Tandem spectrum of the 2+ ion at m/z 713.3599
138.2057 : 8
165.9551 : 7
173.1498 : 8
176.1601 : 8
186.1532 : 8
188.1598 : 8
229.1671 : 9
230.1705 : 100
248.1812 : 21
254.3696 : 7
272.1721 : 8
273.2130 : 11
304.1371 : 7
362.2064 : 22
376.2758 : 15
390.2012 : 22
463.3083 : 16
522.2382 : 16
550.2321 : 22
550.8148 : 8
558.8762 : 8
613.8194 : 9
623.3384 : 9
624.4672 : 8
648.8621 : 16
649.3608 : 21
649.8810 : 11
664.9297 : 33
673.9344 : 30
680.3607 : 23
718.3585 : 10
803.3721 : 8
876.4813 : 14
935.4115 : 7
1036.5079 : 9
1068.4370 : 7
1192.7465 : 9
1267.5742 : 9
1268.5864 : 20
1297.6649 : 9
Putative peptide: [+229.1629]-C[+57.0215]C[+57.0215]PVGC[+57.0215]SK[+229.1629], 99%
PTMs: a TMT 6/10/11-plex tag on the N-terminus, carbamidomethylation on C1, carbamidomethylation on C2, carbamidomethylation on C6 and a TMT 6/10/11-plex tag on K8
Calculated mass: 1424.6980 Da
Mass error: +5.1 ppm
Backbone bonds with an ion: 6 of 7
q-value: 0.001
Protein's organism: Mus musculus
Termini: one end was not made by the enzyme
Order not fixed by the main ion series: P3-V4
Ion assignments:
138.2057 : 8 (?)
165.9551 : 7 (?)
173.1498 : 8 (?)
176.1601 : 8 (?)
186.1532 : 8 (?)
188.1598 : 8 (?)
229.1671 : 9 (?)
230.1705 : 100 (whole tag)
248.1812 : 21 (?)
254.3696 : 7 (?)
272.1721 : 8 (?)
273.2130 : 11 (?)
304.1371 : 7 (?)
362.2064 : 22 (a1)
376.2758 : 15 (y1)
390.2012 : 22 (b1)
463.3083 : 16 (y2)
522.2382 : 16 (a2)
550.2321 : 22 (b2)
550.8148 : 8 (?)
558.8762 : 8 (?)
613.8194 : 9 (?)
623.3384 : 9 (y3)
624.4672 : 8 (?)
648.8621 : 16 (?)
649.3608 : 21 (?)
649.8810 : 11 (?)
664.9297 : 33 (?)
673.9344 : 30 (?)
680.3607 : 23 (y4)
718.3585 : 10 (?)
803.3721 : 8 (b5)
876.4813 : 14 (y6)
935.4115 : 7 (?)
1036.5079 : 9 (y7)
1068.4370 : 7 (?)
1192.7465 : 9 (?)
1267.5742 : 9 (?)
1268.5864 : 20 (?)
1297.6649 : 9 (?)

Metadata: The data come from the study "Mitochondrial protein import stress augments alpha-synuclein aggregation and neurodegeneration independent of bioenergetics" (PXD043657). Material from Mus musculus was analysed. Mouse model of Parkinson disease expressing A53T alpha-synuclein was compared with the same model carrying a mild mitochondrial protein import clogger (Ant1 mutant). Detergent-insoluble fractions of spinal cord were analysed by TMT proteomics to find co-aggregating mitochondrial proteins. Experimental condition: material: spinal cord, Triton X-100 insoluble fraction; extract: 0.5% Triton X-100 insoluble fraction. For digestion, trypsin was used. The measurements were made on Orbitrap Fusion Lumos.